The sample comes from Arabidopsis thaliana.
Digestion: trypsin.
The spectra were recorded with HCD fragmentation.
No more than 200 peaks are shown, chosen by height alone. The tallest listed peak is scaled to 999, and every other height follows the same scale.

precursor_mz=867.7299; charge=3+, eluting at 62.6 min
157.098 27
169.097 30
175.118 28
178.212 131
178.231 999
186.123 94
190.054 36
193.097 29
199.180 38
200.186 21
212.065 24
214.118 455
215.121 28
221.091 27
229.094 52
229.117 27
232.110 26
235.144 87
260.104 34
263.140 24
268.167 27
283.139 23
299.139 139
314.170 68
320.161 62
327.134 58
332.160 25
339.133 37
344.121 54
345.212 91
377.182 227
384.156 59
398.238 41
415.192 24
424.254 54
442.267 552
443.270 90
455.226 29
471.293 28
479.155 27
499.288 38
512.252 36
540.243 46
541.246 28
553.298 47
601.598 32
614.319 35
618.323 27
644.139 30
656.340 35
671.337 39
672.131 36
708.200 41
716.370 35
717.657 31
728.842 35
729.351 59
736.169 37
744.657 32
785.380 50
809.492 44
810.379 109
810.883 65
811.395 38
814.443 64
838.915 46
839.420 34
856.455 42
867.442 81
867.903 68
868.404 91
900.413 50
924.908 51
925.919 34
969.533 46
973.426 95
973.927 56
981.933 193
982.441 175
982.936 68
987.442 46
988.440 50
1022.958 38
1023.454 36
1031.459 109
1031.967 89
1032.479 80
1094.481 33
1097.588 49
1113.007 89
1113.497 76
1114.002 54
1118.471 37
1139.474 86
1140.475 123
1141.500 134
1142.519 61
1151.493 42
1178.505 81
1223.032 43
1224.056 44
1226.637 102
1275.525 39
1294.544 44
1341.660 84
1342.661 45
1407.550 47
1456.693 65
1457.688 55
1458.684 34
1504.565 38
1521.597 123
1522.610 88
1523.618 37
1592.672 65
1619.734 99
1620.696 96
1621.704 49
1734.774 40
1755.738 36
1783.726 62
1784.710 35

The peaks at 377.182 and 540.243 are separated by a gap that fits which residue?
The match is tyrosine (Y): gap 163.061, residue mass 163.063.

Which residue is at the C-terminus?
Lysine, written K.

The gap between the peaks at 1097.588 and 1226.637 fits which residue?
The spacing of 129.049 matches glutamate (E), whose residue mass is 129.043.

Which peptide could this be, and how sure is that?
[Carbamidomethyl]-VGYYVNNDYDDEQLREEPPTK
Est. probability: 85%

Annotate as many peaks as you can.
{"157.098": "b1", "186.123": "a2", "193.097": "internal-GY-CO", "214.118": "b2", "215.121": "b2 isotope", "221.091": "internal-GY", "229.094": "internal-NN", "235.144": "internal-YV-CO", "263.140": "internal-YV", "299.139": "internal-YY-CO", "327.134": "internal-YY", "344.121": "internal-NND", "345.212": "y3", "377.182": "b3", "384.156": "internal-GYY", "415.192": "internal-REE", "424.254": "y4-H2O", "442.267": "y4", "443.270": "y4 isotope", "512.252": "a4", "540.243": "b4", "541.246": "b4 isotope", "553.298": "y5-H2O", "671.337": "y11^2", "728.842": "y12^2", "810.379": "y13^2", "810.883": "y13^2 isotope", "856.455": "y7", "924.908": "y15^2", "969.533": "y8", "973.426": "y16-NH3^2", "973.927": "y16-NH3^2 isotope", "981.933": "y16^2", "982.441": "y16^2 isotope", "982.936": "y16^2 2nd isotope", "1022.958": "y17-NH3^2", "1023.454": "y17-NH3^2 isotope", "1031.459": "y17^2", "1031.967": "y17^2 isotope", "1097.588": "y9", "1113.007": "y18^2", "1223.032": "y20^2", "1226.637": "y10", "1341.660": "y11", "1342.661": "y11 isotope", "1456.693": "y12", "1457.688": "y12 isotope", "1458.684": "y12 2nd isotope", "1504.565": "b12", "1619.734": "y13", "1734.774": "y14"}

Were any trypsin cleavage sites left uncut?
Cleavage did not occur after R15; the total is 1.

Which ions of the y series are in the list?
y3, y4, y7, y8, y9, y10, y11, y12, y13, y14, y15, y16, y17, y18 and y20.

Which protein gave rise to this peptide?
Histone chaperone ASF1B (ASF1B, Q9LS09), residues 109 to 129 (other genes whose proteins hold it: 1).

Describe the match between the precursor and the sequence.
The theoretical m/z is 867.7295, which gives an error of +0.5 ppm.